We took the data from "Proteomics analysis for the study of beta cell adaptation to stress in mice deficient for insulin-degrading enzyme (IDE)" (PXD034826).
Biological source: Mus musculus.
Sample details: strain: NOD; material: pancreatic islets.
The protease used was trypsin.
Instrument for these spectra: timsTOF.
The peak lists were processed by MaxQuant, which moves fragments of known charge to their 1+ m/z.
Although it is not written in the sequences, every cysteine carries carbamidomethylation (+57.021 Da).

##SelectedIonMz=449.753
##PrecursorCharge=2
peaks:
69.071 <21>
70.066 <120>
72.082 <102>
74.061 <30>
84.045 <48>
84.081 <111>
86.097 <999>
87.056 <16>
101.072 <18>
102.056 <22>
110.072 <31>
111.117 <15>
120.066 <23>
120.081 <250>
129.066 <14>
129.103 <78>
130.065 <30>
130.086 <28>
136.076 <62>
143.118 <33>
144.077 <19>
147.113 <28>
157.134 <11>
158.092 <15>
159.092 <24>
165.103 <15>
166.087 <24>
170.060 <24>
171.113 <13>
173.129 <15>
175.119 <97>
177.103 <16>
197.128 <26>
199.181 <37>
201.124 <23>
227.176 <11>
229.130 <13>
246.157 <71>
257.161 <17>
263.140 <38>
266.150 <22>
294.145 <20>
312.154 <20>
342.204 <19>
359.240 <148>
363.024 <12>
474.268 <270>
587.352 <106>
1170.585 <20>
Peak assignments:
84.045  a1
86.097  imm. L/I
101.072  imm. Q
158.092  y1-NH3
173.129  int SL-CO
175.119  y1
199.181  int LL-CO
201.124  int SL
227.176  int LL
229.130  y2-NH3
246.157  y2
294.145  b3-H2O
312.154  b3
342.204  int LLD
359.240  y3
474.268  y4
587.352  y5
Suggested sequence: [-17.0265]-QSLLDLAR - firm
Chemical formula: C39H67N11O13 | Monoisotopic mass: 897.4920 Da | Explained intensity: 60% | Bond coverage: 5 of 7 | From protein: Branched-chain-amino-acid aminotransferase, mitochondrial (Bcat2, O35855) | Location: 300-307